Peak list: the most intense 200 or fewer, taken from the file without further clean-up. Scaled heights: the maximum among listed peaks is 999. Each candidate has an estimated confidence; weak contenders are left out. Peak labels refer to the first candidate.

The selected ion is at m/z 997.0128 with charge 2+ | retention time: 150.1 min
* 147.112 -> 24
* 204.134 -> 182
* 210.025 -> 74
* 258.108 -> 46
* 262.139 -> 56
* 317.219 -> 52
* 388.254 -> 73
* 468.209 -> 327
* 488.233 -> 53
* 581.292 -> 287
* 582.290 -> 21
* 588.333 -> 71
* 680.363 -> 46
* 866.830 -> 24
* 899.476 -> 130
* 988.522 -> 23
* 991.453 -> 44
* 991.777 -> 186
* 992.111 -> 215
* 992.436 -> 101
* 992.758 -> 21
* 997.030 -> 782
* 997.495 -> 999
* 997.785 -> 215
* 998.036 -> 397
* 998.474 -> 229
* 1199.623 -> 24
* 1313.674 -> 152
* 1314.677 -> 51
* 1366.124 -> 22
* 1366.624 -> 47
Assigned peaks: y1 +K 147.112 | y2 +G 204.134 | y3 +L 317.219 | y4 +A 388.254 | y6 +AE 588.333 | y9 +PVD 899.476 | y12 +GDK 1199.623 | y13 +N 1313.674 | b4 468.209 | b5 +L 581.292 | b6 +V 680.363 | int(EQ) 258.108 | b5 isotope 582.290 | y13 isotope 1314.677
Best match: [-17.0265]-QVEQLVNGDKPVDAEALGK
Chance of being right: 0.99
PTMs: cyclisation to pyroglutamate on the N-terminus
Chemical formula: C86H141N23O31
Calculated monoisotopic mass: 1992.0164 Da
Explained intensity: 30%
Bonds covered: 10 of 18
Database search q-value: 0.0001
Taxon: Pseudomonas putida

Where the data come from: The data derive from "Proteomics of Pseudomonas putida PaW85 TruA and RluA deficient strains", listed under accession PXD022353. The biological material was derived from Pseudomonas putida KT2440. Recorded for this sample: strain: PaW85 (KT2440 isogenic); material: whole cells; genotype: wild type; medium: M9 glucose + casamino acids; time: mid-log phase. The digestion used trypsin. Instrument of acquisition: LTQ Orbitrap XL.